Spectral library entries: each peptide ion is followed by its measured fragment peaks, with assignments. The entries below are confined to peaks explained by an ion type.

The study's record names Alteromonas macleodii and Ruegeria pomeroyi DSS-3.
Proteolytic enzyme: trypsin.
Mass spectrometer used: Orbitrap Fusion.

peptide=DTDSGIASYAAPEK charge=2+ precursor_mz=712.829
189.087 [19.1] <a2>
199.071 [28.3] <b2-H2O>
199.107 [4.0] <internal-PE-CO>
203.066 [3.5] <internal-DS>
217.081 [23.1] <b2>
223.107 [2.2] <internal-SY-CO>
227.102 [8.7] <internal-PE>
240.134 [1.9] <internal-AAP>
242.077 [10.6] <internal-DSG-H2O>
251.103 [2.1] <internal-SY>
258.144 [13.0] <y2-H2O>
260.086 [8.1] <internal-DSG>
276.155 [4.4] <y2>
298.138 [2.4] <internal-APE>
314.098 [13.1] <b3-H2O>
322.140 [3.3] <internal-ASY>
332.106 [7.6] <b3>
355.197 [3.7] <y3-H2O>
373.207 [100.0] <y3>
393.176 [7.7] <internal-ASYA>
401.125 [2.9] <b4-H2O>
419.143 [2.8] <b4>
444.247 [28.2] <y4>
458.149 [14.4] <b5-H2O>
476.160 [12.0] <b5>
515.280 [9.7] <y5>
589.245 [3.7] <b6>
678.345 [7.5] <y6>
765.378 [23.2] <y7>
836.412 [54.3] <y8>
949.490 [8.4] <y9>
1006.526 [15.1] <y10>
1093.555 [7.8] <y11>
1208.583 [11.2] <y12>
Confidence in the match: 0.99